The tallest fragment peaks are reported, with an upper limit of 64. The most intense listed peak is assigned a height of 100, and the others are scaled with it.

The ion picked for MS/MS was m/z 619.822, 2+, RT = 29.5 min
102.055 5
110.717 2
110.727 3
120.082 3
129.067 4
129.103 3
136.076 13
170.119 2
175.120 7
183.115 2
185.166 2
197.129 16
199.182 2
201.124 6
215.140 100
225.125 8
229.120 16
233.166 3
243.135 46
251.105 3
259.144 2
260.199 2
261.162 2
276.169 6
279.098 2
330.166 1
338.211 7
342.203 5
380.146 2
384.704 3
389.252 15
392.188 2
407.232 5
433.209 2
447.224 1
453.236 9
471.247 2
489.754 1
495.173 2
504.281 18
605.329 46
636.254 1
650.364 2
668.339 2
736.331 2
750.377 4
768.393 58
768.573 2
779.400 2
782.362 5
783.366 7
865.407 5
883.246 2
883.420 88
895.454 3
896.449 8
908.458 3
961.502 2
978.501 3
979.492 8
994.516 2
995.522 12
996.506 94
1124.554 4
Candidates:
#1 EILDYTDITR [99%]
Modifications: none; Chemical formula: C54H87N13O20; Calculated monoisotopic mass: 1237.6190 Da; Matched intensity: 82%; Bonds covered: 8 of 9; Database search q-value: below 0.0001; Precursor neutral mass: 1237.629 Da
Fragment annotation: y1 at 175.120, y2 at 276.169, y3 at 389.252, y4 at 504.281, y5 at 605.329, y6 at 768.393, y6 2+ at 384.704, y7 at 883.420, y8 at 996.506, b2 at 243.135, b4 at 471.247, y2-NH3 at 259.144, y6-H2O at 750.377, y7-H2O at 865.407, y7-H2O 2+ at 433.209, y8-H2O at 978.501, y8-H2O 2+ at 489.754, b2-H2O at 225.125, b3-H2O at 338.211, b4-H2O at 453.236, a1 at 102.055, a2 at 215.140, int LD-CO at 201.124, int LD at 229.120, int DY-CO at 251.105, int DY at 279.098, int TDI at 330.166, int ILD at 342.203, int DYT at 380.146, int DYTD at 495.173, Y immonium at 136.076

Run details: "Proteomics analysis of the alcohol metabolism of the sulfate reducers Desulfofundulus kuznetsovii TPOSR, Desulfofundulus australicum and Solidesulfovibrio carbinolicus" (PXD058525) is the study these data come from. Sample details: material: cells; genotype: wild type; treatment: electron donor: methanol; dose: 20 mM; medium: sulfate basal medium with cobalt and vitamin B12; time: mid-exponential phase. enzyme=trypsin. Instrument and fragmentation method: Orbitrap Exploris 480, HCD.